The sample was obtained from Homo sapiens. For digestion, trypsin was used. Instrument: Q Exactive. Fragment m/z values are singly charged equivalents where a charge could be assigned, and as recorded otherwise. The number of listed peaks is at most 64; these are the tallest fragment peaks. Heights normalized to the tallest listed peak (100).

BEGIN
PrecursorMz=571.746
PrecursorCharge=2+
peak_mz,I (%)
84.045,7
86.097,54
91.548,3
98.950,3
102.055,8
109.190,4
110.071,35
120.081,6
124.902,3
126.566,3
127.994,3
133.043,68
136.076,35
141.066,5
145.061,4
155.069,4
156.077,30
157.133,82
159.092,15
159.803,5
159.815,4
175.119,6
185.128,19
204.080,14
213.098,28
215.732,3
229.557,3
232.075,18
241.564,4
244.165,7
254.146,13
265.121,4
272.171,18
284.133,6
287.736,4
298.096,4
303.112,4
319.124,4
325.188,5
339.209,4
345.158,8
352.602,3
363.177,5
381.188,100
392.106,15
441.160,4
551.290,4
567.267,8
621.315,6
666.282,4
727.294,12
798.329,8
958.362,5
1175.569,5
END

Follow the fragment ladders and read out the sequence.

Neutral precursor mass: 1141.477 Da, from m/z 571.746 at charge 2+.

y series (read from the C-terminus; start 19.018, water plus a proton):
y1 156.077: +137.059 = H
y2 213.098: +57.021 = G
y3 284.133: +71.035 = A
y4 381.188: +97.055 = P
y5 567.267: +186.079 = W
y6 727.294: +160.027 = C(+57.02)
y7 798.329: +71.035 = A
y8 958.362: +160.033 = C(+57.02)
What is left from the last y ion to MH+: 184.12 = perhaps A + L/I (order unknown)

Starting from a proton (1.007), the b series reads from the N-terminus:
b2 185.128: +184.121 = perhaps A + L/I (order unknown)
b3 345.158: +160.030 = C(+57.02)

What the steps support is [184.121]C[Carbamidomethyl]AC[Carbamidomethyl]WPAGH; they leave the rest open.

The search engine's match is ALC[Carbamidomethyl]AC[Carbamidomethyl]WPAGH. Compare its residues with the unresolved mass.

Gap 184.121 -> AL (184.121)
Whole peptide: calculated 1141.480 Da, measured 1141.477.

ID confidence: 99%
What each peak is: imm(L/I) 86.10, imm(H) 110.07, imm(C(cam)) 133.04, y1 156.08, a2 157.13, imm(W) 159.09, b2 185.13, internal C[Carbamidomethyl]A-CO 204.08, y2 213.10, internal C[Carbamidomethyl]A 232.08, y3 284.13, b3 345.16, y4-H2O 363.18, y4 381.19, internal C[Carbamidomethyl]AC[Carbamidomethyl] 392.11, y5 567.27, y6 727.29, y7 798.33, y8 958.36